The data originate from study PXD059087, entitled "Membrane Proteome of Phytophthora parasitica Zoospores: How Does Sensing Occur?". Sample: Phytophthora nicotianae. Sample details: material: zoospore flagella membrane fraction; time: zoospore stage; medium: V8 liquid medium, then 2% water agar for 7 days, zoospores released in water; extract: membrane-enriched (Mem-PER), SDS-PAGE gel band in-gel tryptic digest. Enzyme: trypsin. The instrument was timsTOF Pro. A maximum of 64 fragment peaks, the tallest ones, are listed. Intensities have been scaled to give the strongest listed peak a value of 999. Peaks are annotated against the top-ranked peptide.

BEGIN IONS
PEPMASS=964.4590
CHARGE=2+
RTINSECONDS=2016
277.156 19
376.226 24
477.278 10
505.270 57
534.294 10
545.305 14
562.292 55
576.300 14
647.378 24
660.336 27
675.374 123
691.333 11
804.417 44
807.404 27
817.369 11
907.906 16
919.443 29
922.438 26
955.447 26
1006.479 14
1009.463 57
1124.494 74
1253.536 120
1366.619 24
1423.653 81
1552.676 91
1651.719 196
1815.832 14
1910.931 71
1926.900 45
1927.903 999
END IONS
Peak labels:
| m/z | ion |
|---|---|
| 277.156 | b2 |
| 376.226 | b3 |
| 505.270 | b4 |
| 534.294 | a5 |
| 545.305 | y5 |
| 562.292 | b5 |
| 647.378 | a6 |
| 660.336 | y6 |
| 675.374 | b6 |
| 804.417 | b7 |
| 807.404 | y7 |
| 817.369 | y15-H2O^2+ |
| 907.906 | y16^2+ |
| 919.443 | b8 |
| 922.438 | y8 |
| 955.447 | precursor-H2O^2+ |
| 1006.479 | b9 |
| 1009.463 | y9 |
| 1124.494 | y10 |
| 1253.536 | y11 |
| 1366.619 | y12 |
| 1423.653 | y13 |
| 1552.676 | y14 |
| 1927.903 | precursor |
Possible identities: {"IYVEGIEDSDFDDLAAR": 0.99}
Mods: none
Formula: C84H126N20O32
Calculated mass: 1926.8847 Da
Error: +9.7 ppm
Cleavages seen: 12 of 16
Protein match: ATPase family AAA domain-containing protein 3-A (AM587_10011843, W2MJP0)
Position in protein: 499-515
Protein's organism: Phytophthora nicotianae
Observed mass: 1926.903 Da